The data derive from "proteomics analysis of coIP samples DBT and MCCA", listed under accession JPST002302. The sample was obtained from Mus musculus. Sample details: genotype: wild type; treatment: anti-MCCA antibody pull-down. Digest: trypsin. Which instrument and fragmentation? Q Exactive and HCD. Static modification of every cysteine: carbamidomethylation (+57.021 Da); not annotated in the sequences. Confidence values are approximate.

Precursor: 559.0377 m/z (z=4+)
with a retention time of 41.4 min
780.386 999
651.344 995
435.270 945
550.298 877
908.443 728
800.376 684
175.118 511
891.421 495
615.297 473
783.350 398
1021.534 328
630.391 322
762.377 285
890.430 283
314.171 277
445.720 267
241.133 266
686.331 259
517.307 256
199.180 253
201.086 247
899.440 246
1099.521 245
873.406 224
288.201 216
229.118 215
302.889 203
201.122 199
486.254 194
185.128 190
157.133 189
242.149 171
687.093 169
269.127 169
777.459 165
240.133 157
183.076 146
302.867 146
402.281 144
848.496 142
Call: (ac)-KSDLEANVEALIQETDFLR
Certainty: probable, 85%
Runners-up: another sequence or form, outside chance, 15%
Molecular formula: C97H157N25O35; Theoretical neutral mass: 2232.1274 Da; Error: -2.5 ppm; Intensity explained: 82%; Bonds covered: 14 of 18; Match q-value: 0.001; Measured neutral mass: 2232.122 Da; Order taken from the database: K1-L4, E9-A10
Peak identities:
780.386 999 = y6
651.344 995 = y5
435.270 945 = y3
550.298 877 = y4
908.443 728 = y7
800.376 684 = b7
175.118 511 = y1
891.421 495 = y7-17
615.297 473 = b5
783.350 398 = b7-17
1021.534 328 = y8
630.391 322 = ?
762.377 285 = y6-18
890.430 283 = y7-18
314.171 277 = int LEA
445.720 267 = y7-18^2+
241.133 266 = ?
686.331 259 = b6
517.307 256 = ?
199.180 253 = ?
201.086 247 = int EA
899.440 246 = b8
1099.521 245 = b10
873.406 224 = ?
288.201 216 = y2
229.118 215 = int DL
302.889 203 = ?
201.122 199 = int DL-28
486.254 194 = b4
185.128 190 = int AL
157.133 189 = int AL-28
242.149 171 = int IQ
687.093 169 = ?
269.127 169 = ?
777.459 165 = ?
240.133 157 = b2-18
183.076 146 = int EA-18
302.867 146 = ?
402.281 144 = ?
848.496 142 = ?